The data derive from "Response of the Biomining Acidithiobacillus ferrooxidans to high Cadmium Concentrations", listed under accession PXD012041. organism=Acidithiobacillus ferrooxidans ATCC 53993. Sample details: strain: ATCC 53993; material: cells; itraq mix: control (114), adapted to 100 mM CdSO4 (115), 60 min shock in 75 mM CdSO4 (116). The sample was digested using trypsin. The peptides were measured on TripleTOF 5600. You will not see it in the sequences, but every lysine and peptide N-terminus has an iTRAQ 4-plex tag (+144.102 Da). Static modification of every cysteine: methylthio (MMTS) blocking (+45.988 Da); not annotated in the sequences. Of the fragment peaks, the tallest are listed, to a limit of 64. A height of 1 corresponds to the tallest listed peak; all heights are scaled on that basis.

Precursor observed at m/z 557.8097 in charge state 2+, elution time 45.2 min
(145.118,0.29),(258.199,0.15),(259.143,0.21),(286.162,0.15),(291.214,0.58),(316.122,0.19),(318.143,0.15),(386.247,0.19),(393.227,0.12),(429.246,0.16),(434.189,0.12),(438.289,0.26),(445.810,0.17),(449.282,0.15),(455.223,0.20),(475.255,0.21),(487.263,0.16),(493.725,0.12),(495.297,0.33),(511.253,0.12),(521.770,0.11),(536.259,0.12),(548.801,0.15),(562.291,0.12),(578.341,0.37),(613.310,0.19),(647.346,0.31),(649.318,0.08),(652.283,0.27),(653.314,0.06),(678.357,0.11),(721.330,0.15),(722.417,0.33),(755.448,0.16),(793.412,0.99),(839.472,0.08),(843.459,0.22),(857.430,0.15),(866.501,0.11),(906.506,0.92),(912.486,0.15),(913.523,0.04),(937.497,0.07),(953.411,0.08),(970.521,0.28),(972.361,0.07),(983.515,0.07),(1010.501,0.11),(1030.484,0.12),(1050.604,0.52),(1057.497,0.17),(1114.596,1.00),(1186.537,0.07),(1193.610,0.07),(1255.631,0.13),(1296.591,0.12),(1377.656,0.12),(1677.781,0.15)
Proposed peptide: IAGSM(ox)GFK
Estimated probability: 90%
Mods: oxidation on M5
Protein match: Elongation factor G (fusA, B5ELX6)
Protein positions: 590-597
Measured neutral mass: 1113.605 Da
Peak labels: 291.214 is y1, 578.341 is y4-CH4SO, 495.297 is y3, 438.289 is y2, 386.247 is b3, 548.801 is prec-H2O²⁺, 857.430 is y7